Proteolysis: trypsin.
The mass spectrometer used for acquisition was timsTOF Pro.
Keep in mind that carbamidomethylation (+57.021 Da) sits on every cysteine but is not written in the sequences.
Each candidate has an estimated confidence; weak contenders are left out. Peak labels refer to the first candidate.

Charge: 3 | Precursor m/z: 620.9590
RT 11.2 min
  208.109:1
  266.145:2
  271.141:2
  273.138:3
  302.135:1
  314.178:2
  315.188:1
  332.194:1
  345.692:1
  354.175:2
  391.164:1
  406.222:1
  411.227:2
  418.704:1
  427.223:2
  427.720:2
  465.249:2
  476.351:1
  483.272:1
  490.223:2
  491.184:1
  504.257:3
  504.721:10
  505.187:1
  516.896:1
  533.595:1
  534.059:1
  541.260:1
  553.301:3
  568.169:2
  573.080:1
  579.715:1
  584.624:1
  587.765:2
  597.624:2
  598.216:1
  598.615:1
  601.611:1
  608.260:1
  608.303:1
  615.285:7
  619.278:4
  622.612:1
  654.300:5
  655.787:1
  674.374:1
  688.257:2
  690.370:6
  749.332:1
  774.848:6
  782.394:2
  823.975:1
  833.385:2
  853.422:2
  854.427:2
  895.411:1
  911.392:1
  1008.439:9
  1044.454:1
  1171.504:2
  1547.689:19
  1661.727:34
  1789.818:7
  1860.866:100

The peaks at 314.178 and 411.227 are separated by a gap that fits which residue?
Peak-to-peak difference 97.049; matches proline (P), residue mass 97.053.

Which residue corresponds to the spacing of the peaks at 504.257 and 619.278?
It works out to 115.021, which fits asparagine (N) with deamidation (residue mass 115.027).

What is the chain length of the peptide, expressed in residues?
17 residues.

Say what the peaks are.
504.257 y5
619.278 y6 +N[Deamidated]
911.392 y8 +YE
1008.439 y9 +P
504.721 y9^2
1171.504 y10 +Y
1547.689 y14
1661.727 y15 +N
1789.818 y16 +K
895.411 y16^2
314.178 b3 +AKN
411.227 b4 +P
553.301 b6 +AA
690.370 b7 +H
345.692 b7^2
853.422 b8 +Y
427.223 b8^2
465.249 b5-NH3
418.704 b8-NH3^2
615.285 parent-NH3^3
1860.866 parent
354.175 internal-NPAA
505.187 internal-PYEN[Deamidated]

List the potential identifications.
AKNPAAHYPYEN[Deamidated]GGGWK (98%)

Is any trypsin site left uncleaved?
1 left uncut: after K2.